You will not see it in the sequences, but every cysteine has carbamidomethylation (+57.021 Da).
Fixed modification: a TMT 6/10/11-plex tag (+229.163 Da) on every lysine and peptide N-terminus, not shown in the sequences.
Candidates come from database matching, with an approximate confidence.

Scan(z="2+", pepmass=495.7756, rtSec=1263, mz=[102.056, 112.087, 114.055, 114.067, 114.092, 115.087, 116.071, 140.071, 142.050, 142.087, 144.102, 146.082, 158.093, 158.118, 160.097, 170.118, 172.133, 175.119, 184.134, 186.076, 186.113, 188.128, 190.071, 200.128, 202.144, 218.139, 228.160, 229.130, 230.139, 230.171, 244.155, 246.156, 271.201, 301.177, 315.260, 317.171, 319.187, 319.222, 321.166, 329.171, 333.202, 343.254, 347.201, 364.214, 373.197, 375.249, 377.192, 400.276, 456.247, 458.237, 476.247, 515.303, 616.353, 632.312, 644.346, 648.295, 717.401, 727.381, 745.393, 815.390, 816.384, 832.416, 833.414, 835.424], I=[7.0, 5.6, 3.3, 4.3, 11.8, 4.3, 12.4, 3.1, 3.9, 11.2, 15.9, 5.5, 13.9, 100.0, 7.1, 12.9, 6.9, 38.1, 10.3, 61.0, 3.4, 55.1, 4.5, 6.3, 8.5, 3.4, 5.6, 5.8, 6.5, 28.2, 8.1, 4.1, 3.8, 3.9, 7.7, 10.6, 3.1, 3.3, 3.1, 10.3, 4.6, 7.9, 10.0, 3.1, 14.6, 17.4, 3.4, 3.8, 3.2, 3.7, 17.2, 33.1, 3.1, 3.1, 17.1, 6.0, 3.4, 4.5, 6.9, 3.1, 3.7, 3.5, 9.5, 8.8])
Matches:
#1 IGDETAR	0.99
Modified residues: only the fixed ones; Elemental formula: C38[13C]4H72N11[15N]O15; Mass error: +2.2 ppm; Backbone bonds with an ion: 6 of 6; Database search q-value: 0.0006; From protein: Transmembrane protein 11, mitochondrial (Tmem11, Q8BK08); Protein positions: 65-71; Observed mass: 989.537 Da; Order not fixed by the main ion series: none
Ion assignments:
- 102.056: immonium E
- 112.087: immonium R-NH3
- 158.093: y1-NH3+
- 175.119: y1+
- 229.130: y2-NH3+
- 230.171: cleaved tag
- 246.156: y2+
- 315.260: a1+
- 343.254: b1+
- 347.201: y3+
- 400.276: b2+
- 458.237: y4-H2O+
- 476.247: y4+
- 515.303: b3+
- 616.353: a4+
- 644.346: b4+
- 648.295: y6+
- 717.401: a5+
- 727.381: b5-H2O+
- 745.393: b5+

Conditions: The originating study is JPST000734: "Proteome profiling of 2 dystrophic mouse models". Species of origin: Mus musculus. Sample details: strain: C57BL/6 background; material: tibialis anterior muscle; health: mixed: healthy and Duchenne muscular dystrophy models; time: 16 weeks of age; multiplexed genotypes: wild type, mdx, mdx52 (3 mice each); fraction: IEF fraction 31. Enzyme used for proteolysis: trypsin. Mass spectrometer Q Exactive, fragmentation HCD.